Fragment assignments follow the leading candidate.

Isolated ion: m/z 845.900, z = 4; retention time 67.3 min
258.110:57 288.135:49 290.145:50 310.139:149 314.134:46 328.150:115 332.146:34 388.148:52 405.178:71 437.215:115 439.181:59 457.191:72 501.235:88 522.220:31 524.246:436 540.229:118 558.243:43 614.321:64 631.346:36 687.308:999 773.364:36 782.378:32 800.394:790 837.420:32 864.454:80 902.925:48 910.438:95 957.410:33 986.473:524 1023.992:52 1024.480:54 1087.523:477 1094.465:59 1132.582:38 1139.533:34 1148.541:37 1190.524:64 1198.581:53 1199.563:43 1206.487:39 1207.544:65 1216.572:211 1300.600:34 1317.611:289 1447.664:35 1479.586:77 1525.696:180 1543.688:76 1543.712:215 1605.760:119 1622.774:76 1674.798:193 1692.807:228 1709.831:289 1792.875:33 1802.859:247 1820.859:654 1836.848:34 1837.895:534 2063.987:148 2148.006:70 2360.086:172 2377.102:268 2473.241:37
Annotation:
y2: 290.145
y3: 437.215
y4: 524.246
y5: 687.308
y6: 800.394
y7: 986.473
y8: 1087.523
y9: 1216.572
y10: 1317.611
y12: 1543.712
b2: 258.110
b3: 405.178
b5: 631.346
b10: 1132.582
b16: 1622.774
b17: 1709.831
b18: 1837.895
b20: 2063.987
y6-H2O: 782.378
y10-NH3: 1300.600
y12-H2O: 1525.696
b3-NH3: 388.148
b4-NH3: 501.235
b5-NH3: 614.321
b7-NH3: 864.454
b16-NH3: 1605.760
b17-NH3: 1692.807
b18-NH3: 1820.859
b18-H2O^2: 910.438
b20-NH3^2: 1023.992
b21-NH3: 2148.006
b23-H2O: 2377.102
internal TW: 288.135
internal PET-H2O: 310.139
internal TET-H2O: 314.134
internal PET: 328.150
internal TET: 332.146
internal PETE: 457.191
internal PETET: 558.243
First choice: QEFLILHGGHTSTSGGSQPETETWLYSFDR, probability 99%
PTMs: none
Calculated mass: 3379.5745 Da
Backbone bonds with an ion: 16 of 29
From protein: Uncharacterized protein (SMACR_06385, A0A8S8ZIQ0)
Location: 191-220

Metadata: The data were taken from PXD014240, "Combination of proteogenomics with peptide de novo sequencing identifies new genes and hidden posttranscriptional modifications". Sample from Sordaria macrospora. Recorded for this sample: strain: R19027 (wild type); genotype: wild type; genome: PRJNA391581; material: mycelium; time: 7 days; medium: BMM liquid medium; method: trypsin digestion, pH 8. Cleaved with trypsin.